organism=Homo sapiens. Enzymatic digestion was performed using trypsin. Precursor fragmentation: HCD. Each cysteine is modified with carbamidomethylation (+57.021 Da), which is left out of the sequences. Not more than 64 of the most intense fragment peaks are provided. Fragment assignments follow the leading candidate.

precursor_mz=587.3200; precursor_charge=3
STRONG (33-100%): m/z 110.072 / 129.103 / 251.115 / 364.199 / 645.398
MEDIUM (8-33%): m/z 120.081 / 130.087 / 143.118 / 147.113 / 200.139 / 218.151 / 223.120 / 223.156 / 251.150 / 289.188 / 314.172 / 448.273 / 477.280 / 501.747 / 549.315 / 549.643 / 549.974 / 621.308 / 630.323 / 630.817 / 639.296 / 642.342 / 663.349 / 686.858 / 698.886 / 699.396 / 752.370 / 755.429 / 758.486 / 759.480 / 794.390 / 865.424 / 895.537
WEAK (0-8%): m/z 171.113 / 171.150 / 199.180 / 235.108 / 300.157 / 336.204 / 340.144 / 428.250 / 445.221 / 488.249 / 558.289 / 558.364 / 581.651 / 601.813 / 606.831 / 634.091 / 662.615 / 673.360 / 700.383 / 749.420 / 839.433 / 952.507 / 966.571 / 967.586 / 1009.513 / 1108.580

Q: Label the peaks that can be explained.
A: 110.072 immonium H | 251.115 b2 | 364.199 b3 | 129.103 y1-H2O | 645.398 y7 | 758.486 y8 | 698.886 y14²⁺ | 289.188 y3 | 663.349 b6 | 147.113 y1 | 865.424 b8 | 448.273 y9²⁺ | 218.151 y2 | 755.429 y15²⁺ | 501.747 b9²⁺ | 630.323 b12²⁺ | 895.537 y9 | 642.342 y13²⁺ | 251.150 internal HL | 477.280 b4 | 621.308 b12-H2O²⁺ | 200.139 y2-H2O | 549.315 y11²⁺ | 130.087 y1-NH3 | 223.120 a2 | 549.974 y16³⁺ 13C | 223.156 internal HL-CO | 686.858 b13²⁺ | 794.390 b7 | 549.643 y16³⁺ | 143.118 internal GL-CO | 171.113 internal GL | 606.831 y12²⁺ | 601.813 b11²⁺ | 300.157 internal LAD | 336.204 a3 | 558.364 y6 | 340.144 internal MAH | 558.289 b10²⁺ | 581.651 precursor-NH3³⁺ | 966.571 y10

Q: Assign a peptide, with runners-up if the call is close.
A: {"(ac)-AHLLADMAHISGLVAAK": 0.90}